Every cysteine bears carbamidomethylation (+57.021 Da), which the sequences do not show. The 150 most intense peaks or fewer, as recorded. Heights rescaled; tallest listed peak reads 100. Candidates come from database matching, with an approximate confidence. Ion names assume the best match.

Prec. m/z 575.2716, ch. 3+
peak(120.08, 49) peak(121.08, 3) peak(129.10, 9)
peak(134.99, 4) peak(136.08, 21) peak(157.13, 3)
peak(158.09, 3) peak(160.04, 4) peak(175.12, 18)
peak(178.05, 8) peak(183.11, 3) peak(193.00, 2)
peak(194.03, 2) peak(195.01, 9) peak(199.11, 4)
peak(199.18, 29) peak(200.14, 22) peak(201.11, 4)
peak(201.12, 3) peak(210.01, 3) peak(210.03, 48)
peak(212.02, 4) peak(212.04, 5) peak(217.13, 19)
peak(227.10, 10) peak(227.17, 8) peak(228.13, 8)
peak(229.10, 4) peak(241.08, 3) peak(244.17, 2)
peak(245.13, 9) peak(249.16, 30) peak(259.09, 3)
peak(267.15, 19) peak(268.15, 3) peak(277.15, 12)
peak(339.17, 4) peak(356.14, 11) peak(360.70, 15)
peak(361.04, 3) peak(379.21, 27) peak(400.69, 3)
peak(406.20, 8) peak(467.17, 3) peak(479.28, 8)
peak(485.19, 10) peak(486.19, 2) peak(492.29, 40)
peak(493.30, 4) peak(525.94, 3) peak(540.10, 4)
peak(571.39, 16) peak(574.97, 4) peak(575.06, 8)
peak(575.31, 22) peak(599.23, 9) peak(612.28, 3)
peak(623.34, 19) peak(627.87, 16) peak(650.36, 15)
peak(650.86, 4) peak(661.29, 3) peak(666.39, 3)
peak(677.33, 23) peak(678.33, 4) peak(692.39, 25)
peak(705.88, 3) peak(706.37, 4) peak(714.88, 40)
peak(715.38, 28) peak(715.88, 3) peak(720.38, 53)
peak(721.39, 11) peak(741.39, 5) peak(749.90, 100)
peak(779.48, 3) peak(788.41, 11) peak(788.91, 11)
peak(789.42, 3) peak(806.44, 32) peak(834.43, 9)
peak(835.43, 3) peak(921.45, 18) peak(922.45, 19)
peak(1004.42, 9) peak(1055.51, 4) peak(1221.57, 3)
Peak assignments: 720.38 [y6] | 120.08 [F immonium] | 492.29 [y4] | 249.16 [a2] | 379.21 [y3] | 136.08 [Y immonium] | 623.34 [y5] | 175.12 [y1] | 360.70 [y6²⁺] | 277.15 [b2] | 356.14 [int(EPE)] | 721.39 [y6 iso1] | 485.19 [int(EPEE)] | 599.23 [int(PEEEN)] | 834.43 [y7] | 1004.42 [b8] | 406.20 [b3] | 493.30 [y4 iso1] | 835.43 [y7 iso1] | 158.09 [y1-NH3] | 121.08 [F immonium iso1] | 486.19 [int(EPEE) iso1]
Candidates, best first:
1) LYEPEEENPMLGFR, 0.99
Modified residues: none; Calculated monoisotopic mass: 1722.7923 Da; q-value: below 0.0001; Protein: Phosphoenolpyruvate synthase (ppsA, Q02KR1); Neutral mass: 1722.793 Da; Residues the ladder does not order: L1-Y2, P4-E7, G12-F13

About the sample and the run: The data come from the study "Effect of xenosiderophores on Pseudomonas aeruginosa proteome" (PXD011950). Source organism: Pseudomonas aeruginosa PAO1. Protease used: trypsin. Tandem mass spectra were obtained on Q Exactive.